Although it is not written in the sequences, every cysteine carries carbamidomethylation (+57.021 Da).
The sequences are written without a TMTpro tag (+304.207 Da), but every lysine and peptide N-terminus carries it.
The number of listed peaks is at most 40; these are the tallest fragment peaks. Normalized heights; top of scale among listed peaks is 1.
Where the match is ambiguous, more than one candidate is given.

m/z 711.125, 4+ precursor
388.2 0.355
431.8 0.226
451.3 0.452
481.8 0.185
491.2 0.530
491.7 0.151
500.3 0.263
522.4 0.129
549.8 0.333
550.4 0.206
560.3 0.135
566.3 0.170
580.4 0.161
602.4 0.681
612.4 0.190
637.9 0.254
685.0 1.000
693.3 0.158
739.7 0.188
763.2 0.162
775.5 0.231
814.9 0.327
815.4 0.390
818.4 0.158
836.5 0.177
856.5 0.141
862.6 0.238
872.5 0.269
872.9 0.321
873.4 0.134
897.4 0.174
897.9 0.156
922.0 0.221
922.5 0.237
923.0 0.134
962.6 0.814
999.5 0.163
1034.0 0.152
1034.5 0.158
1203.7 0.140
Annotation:
ion	m/z
y1 +K	451.3
y4 +PNL	775.5
y4^2	388.2
y5 +S	862.6
y5^2	431.8
y7^2 +AW	560.3
y12^2	815.4
y13^2 +D	872.9
y14^2 +V	922.0
b2 +GE	491.2
b5 +DET	836.5
b6 +Y	999.5
b7^2 +V	549.8
b14^2	897.4
b16^2 +WS	1034.5
b5-H2O	818.4
First choice: GEDETYVDPDALIAWSPNLK
P(correct): 0.90
Mods: only the fixed ones
Theoretical neutral mass: 2840.4729 Da
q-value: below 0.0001
Protein match: DUF124 domain-containing protein (KY5_5317, A0A291QFW6)
Position in protein: 161-180
Protein's organism: Streptomyces formicae
Neutral mass: 2840.471 Da

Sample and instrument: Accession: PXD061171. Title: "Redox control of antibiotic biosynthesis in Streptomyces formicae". The sample was sourced from Streptomyces formicae. Experimental condition: material: whole-cell biomass; medium: SFM agar; time: 5 days growth. Enzyme: trypsin. Data were collected with CID fragmentation on Orbitrap Eclipse. Low-resolution MS/MS; allow 0.5 m/z on fragment masses.